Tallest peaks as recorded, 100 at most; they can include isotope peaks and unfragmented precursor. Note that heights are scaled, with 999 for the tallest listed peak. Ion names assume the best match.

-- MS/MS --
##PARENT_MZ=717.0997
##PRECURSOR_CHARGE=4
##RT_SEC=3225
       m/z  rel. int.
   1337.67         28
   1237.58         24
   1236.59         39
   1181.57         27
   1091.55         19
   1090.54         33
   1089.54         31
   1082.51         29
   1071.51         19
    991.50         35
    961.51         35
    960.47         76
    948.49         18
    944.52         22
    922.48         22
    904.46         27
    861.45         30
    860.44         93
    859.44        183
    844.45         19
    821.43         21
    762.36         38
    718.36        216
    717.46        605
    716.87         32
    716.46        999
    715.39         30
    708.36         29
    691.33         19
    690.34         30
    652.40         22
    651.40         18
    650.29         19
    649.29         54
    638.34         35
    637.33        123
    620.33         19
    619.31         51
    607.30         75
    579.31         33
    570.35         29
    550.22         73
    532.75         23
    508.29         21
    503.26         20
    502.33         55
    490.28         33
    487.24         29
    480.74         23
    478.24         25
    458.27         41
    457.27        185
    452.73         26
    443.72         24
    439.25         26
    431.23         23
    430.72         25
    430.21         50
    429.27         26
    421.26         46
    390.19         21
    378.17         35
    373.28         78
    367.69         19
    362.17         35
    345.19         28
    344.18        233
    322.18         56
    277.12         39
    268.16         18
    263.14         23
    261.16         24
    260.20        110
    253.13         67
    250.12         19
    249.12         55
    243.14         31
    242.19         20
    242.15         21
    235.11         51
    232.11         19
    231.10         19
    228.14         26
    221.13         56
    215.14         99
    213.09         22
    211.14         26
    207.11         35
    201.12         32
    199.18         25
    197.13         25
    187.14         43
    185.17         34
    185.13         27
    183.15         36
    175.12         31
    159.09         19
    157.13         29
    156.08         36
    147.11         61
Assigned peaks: 156.08 y1 +H, 253.13 y2 +P, 390.19 y3 +H, 550.22 y4 +C(+57.02), 649.29 y5 +V, 762.36 y6 +L, 859.44 y7 +P, 430.21 y7 2+, 960.47 y8 +T, 480.74 y8 2+, 1089.54 y9 +E, 1236.59 y10 +F, 185.13 b2 +LA, 322.18 b3 +H, 421.26 b4 +V, 508.29 b5 +S, 637.33 b6 +E, 367.69 b7 2+ +P, 821.43 b8 +S, 922.48 b9 +T, 1082.51 b10 +C(+57.02), 1181.57 b11 +V, 1071.51 y9-H2O, 490.28 b5-H2O, 619.31 b6-H2O, 904.46 b9-H2O, 452.73 b9-H2O 2+, 532.75 b10-H2O 2+, 157.13 a2, 378.17 int(TFE), 638.34 b6 M+1, 650.29 y5 M+1, 860.44 y7 M+1, 861.45 y7 M+2, 1090.54 y9 M+1, 1091.55 y9 M+2
Call: LAHVSEPSTC(+57.02)VYALTFETPLVC(+57.02)HPH
Estimated probability: 99%
Mods: carbamidomethylation on C10 and carbamidomethylation on C22
Precursor mass error: +2.5 ppm
Share of listed intensity explained: 27%
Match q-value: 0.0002
Protein: N-acetylglucosamine-1-phosphotransferase subunit gamma (GNPTG, Q9UJJ9)
Residues: 148-172
Precursor neutral mass: 2864.370 Da
Residues the ladder does not order: L1-A2, Y12-T15

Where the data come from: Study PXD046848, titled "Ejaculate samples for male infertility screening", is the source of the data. Source organism: Homo sapiens. Recorded for this sample: material: whole ejaculate; clinical group: healthy normozoospermic fertile. Proteolysis: trypsin. Data acquired on Q Exactive HF.